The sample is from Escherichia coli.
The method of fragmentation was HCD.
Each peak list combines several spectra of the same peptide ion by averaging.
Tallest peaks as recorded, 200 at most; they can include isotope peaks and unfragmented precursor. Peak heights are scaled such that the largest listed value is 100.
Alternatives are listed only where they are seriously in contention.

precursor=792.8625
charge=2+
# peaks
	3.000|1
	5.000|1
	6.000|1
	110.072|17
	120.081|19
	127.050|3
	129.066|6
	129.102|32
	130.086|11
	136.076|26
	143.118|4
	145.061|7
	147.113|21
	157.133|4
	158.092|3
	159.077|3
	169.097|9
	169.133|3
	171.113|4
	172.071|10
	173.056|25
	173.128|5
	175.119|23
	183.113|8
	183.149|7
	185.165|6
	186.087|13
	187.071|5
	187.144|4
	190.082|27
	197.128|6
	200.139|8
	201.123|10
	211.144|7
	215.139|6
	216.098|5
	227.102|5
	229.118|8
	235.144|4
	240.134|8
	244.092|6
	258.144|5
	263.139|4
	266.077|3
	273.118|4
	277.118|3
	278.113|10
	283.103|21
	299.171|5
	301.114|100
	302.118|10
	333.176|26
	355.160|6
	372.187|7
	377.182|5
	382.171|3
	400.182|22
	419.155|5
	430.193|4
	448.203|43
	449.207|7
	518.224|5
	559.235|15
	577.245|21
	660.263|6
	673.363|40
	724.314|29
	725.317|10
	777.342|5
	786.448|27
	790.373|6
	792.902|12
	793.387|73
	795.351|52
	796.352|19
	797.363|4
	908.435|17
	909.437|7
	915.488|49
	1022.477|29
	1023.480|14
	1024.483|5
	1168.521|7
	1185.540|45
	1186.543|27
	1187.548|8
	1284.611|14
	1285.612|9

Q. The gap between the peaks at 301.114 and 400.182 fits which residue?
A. gap=99.068; residue=valine (V); residue mass=99.068

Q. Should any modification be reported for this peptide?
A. Yes, the following: deamidation on N11.

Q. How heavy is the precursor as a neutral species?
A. The m/z less the proton mass (1.00728), all multiplied by 2, is 1583.710 Da.

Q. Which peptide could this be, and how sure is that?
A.
1) DGQVYNIAFEN[Deamidated]GEK (0.99)

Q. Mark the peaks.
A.
120.08: imm F
129.10: y_1-H2O
130.09: y_1-NH3
136.08: imm Y
145.06: a_2
147.11: y_1
158.09: int. GQ-CO
159.08: int. GE-CO
173.06: b_2
186.09: int. GQ
187.07: int. GE
235.14: int. VY-CO
258.14: y_2-H2O
263.14: int. VY
273.12: a_3
277.12: int. FE
278.11: int. YN
283.10: b_3-H2O
299.17: int. NIA
301.11: b_3
302.12: b_3 13C
333.18: y_3
372.19: a_4
377.18: int. VYN
382.17: b_4-H2O
400.18: b_4
430.19: y_4-H2O
448.20: y_4
449.21: y_4 13C
559.24: y_5-H2O
577.25: y_5
660.26: b_6-NH3
724.31: y_6
725.32: y_6 13C
777.34: y_7-H2O
790.37: b_7
795.35: y_7
796.35: y_7 13C
797.36: y_7 13C2
908.44: y_8
909.44: y_8 13C
1022.48: y_9
1023.48: y_9 13C
1024.48: y_9 13C2
1168.52: y_10-NH3
1185.54: y_10
1186.54: y_10 13C
1187.55: y_10 13C2
1284.61: y_11
1285.61: y_11 13C

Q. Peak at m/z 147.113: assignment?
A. m/z 147.113: y_1, the last residue (K), charge 1+.